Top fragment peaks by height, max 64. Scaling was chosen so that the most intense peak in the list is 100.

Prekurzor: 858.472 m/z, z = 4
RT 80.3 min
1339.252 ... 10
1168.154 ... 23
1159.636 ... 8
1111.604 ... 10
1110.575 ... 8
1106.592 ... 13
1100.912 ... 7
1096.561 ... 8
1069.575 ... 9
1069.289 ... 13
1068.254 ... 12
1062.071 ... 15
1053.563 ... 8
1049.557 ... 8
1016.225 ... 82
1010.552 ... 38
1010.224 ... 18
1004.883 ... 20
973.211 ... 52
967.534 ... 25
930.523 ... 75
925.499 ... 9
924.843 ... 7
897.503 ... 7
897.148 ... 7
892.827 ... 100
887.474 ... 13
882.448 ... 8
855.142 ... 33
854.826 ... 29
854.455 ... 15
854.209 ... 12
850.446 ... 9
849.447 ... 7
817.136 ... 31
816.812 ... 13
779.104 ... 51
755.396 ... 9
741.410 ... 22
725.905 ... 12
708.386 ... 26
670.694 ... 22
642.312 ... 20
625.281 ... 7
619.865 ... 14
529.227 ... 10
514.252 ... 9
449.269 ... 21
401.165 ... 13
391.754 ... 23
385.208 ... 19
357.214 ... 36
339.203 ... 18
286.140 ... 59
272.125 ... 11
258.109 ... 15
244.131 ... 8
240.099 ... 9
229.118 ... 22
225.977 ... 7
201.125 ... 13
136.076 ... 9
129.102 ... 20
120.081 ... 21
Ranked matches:
- IDGVEQLNNILVIGMTNRPDLIDDALLRPGR 99%
Elemental formula: C148H252N44O47S
Share of listed intensity explained: 67%
Bond coverage: 15 of 30
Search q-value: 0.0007
Observed mass: 3429.859 Da
Order not shown by the fragments: N8-I10, G14-R18, P19-D20, L21-D23, A25-R31
Peaks accounted for:
1339.252 ... 10 (?)
1168.154 ... 23 (y21^2+)
1159.636 ... 8 (y21-NH3^2+)
1111.604 ... 10 (y20^2+)
1110.575 ... 8 (?)
1106.592 ... 13 (y30^3+)
1100.912 ... 7 (?)
1096.561 ... 8 (b10)
1069.575 ... 9 (?)
1069.289 ... 13 (?)
1068.254 ... 12 (y29^3+)
1062.071 ... 15 (y19^2+)
1053.563 ... 8 (y19-NH3^2+)
1049.557 ... 8 (?)
1016.225 ... 82 (y27^3+)
1010.552 ... 38 (?)
1010.224 ... 18 (?)
1004.883 ... 20 (?)
973.211 ... 52 (y26^3+)
967.534 ... 25 (?)
930.523 ... 75 (y25^3+)
925.499 ... 9 (?)
924.843 ... 7 (?)
897.503 ... 7 (?)
897.148 ... 7 (?)
892.827 ... 100 (y24^3+)
887.474 ... 13 (?)
882.448 ... 8 (?)
855.142 ... 33 (?)
854.826 ... 29 (?)
854.455 ... 15 (parent-NH3^4+ 13C)
854.209 ... 12 (parent-NH3^4+)
850.446 ... 9 (?)
849.447 ... 7 (?)
817.136 ... 31 (?)
816.812 ... 13 (?)
779.104 ... 51 (y21^3+)
755.396 ... 9 (b7)
741.410 ... 22 (y20^3+)
725.905 ... 12 (y13^2+)
708.386 ... 26 (y19^3+)
670.694 ... 22 (y18^3+)
642.312 ... 20 (b6)
625.281 ... 7 (b6-NH3)
619.865 ... 14 (y11^2+)
529.227 ... 10 (?)
514.252 ... 9 (b5)
449.269 ... 21 (y8^2+)
401.165 ... 13 (int. DGVE)
391.754 ... 23 (y7^2+)
385.208 ... 19 (b4)
357.214 ... 36 (a4)
339.203 ... 18 (?)
286.140 ... 59 (b3)
272.125 ... 11 (int. DGV)
258.109 ... 15 (int. EQ)
244.131 ... 8 (?)
240.099 ... 9 (int. EQ-H2O)
229.118 ... 22 (b2)
225.977 ... 7 (?)
201.125 ... 13 (a2)
136.076 ... 9 (?)
129.102 ... 20 (?)
120.081 ... 21 (?)

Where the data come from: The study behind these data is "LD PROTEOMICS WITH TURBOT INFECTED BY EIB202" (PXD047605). Organism(s): Scophthalmus maximus. Sample details: material: liver lipid droplets; time: 48 hours post-injection; treatment: PBS injection (control). Digestion was done with trypsin. For these measurements the instrument was Q Exactive HF and fragmentation was done by HCD.